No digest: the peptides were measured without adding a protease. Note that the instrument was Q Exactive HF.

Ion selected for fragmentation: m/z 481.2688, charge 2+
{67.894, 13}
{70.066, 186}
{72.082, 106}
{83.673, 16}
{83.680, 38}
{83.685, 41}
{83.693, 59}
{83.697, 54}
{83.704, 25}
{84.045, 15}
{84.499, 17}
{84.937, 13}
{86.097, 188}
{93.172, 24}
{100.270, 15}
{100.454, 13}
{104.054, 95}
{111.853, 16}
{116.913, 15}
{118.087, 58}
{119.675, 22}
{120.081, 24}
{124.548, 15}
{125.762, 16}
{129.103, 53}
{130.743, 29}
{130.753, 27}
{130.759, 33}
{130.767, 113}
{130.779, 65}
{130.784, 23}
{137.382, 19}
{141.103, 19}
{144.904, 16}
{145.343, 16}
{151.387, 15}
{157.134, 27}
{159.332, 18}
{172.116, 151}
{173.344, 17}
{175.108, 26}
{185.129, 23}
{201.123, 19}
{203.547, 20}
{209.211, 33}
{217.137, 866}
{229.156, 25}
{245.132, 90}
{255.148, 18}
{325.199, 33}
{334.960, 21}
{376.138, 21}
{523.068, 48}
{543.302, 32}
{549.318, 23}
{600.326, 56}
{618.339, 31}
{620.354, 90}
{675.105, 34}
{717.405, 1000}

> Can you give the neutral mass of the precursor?
960.523 Da, the result of (m/z minus 1.00728) times 2.

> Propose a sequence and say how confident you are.
MIPARFAGV
Certainty: confident, 98%
Alternatives: none

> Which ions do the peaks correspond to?
y1	118.09
y2	175.11
y5	549.32
y6	620.35
y7	717.41
b2	245.13
a2	217.14
internal-PAR	325.20
internal-PARFA	543.30
internal-PARFAG	600.33
Imm-P	70.07
Imm-V	72.08
Imm-L/I	86.10
Imm-M	104.05
Imm-F	120.08

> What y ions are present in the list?
y1, y2, y5, y6 and y7.

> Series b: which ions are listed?
b2.

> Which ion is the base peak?
The m/z 717.405 peak is y7, meaning the last 7 residues (PARFAGV), charge 1+.